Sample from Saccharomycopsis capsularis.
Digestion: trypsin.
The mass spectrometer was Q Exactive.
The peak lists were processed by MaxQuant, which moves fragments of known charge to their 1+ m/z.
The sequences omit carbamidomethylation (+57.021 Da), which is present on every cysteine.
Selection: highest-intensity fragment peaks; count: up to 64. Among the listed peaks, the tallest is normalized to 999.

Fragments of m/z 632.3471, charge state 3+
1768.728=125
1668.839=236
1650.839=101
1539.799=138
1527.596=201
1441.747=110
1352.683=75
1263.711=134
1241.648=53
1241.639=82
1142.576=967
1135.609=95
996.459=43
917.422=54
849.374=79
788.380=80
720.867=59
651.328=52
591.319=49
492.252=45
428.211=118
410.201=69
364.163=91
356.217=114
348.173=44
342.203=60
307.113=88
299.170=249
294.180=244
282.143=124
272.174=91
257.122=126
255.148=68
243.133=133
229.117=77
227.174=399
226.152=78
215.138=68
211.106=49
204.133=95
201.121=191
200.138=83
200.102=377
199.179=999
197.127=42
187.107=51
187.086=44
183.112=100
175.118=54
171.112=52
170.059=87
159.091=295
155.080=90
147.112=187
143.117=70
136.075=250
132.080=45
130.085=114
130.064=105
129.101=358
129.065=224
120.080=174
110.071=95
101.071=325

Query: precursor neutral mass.
From (m/z − 1.00728) × 3 we get 1894.019 Da.

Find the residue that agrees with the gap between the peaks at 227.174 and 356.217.
A difference of 129.043 is observed; it matches glutamate (E), residue mass 129.043.

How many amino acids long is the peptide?
The peptide has 16 residues.

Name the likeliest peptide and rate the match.
LLEVAQVPKEHVEEFK
Confidence: 99%

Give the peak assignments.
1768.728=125 unassigned
1668.839=236 y14
1650.839=101 y14-H2O
1539.799=138 y13
1527.596=201 unassigned
1441.747=110 unassigned
1352.683=75 y11-NH3
1263.711=134 unassigned
1241.648=53 y10
1241.639=82 unassigned
1142.576=967 y9
1135.609=95 unassigned
996.459=43 unassigned
917.422=54 y7
849.374=79 unassigned
788.380=80 y6
720.867=59 y12++
651.328=52 y5
591.319=49 internal PKEHV
492.252=45 internal PKEH
428.211=118 internal EVAQ
410.201=69 unassigned
364.163=91 unassigned
356.217=114 b3
348.173=44 unassigned
342.203=60 unassigned
307.113=88 unassigned
299.170=249 internal VAQ
294.180=244 y2
282.143=124 unassigned
272.174=91 unassigned
257.122=126 unassigned
255.148=68 unassigned
243.133=133 internal LE
229.117=77 internal EV
227.174=399 b2
226.152=78 internal PK
215.138=68 internal LE-CO
211.106=49 internal EV-H2O
204.133=95 unassigned
201.121=191 internal EV-CO
200.138=83 unassigned
200.102=377 internal AQ
199.179=999 a2
197.127=42 internal VP
187.107=51 unassigned
187.086=44 unassigned
183.112=100 unassigned
175.118=54 unassigned
171.112=52 internal VA
170.059=87 unassigned
159.091=295 unassigned
155.080=90 unassigned
147.112=187 y1
143.117=70 internal VA-CO
136.075=250 unassigned
132.080=45 unassigned
130.085=114 y1-NH3
130.064=105 unassigned
129.101=358 y1-H2O
129.065=224 unassigned
120.080=174 imm. F
110.071=95 imm. H
101.071=325 imm. Q

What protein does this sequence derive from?
UTP--glucose-1-phosphate uridylyltransferase (DASC09_060970, A0AAV5QXC7, Saccharomycopsis crataegensis), residues 297 to 312.

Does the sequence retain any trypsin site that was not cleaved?
The enzyme failed to cut after K9, giving a count of 1.

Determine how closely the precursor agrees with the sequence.
Computed m/z 632.3473, giving -0.3 ppm error.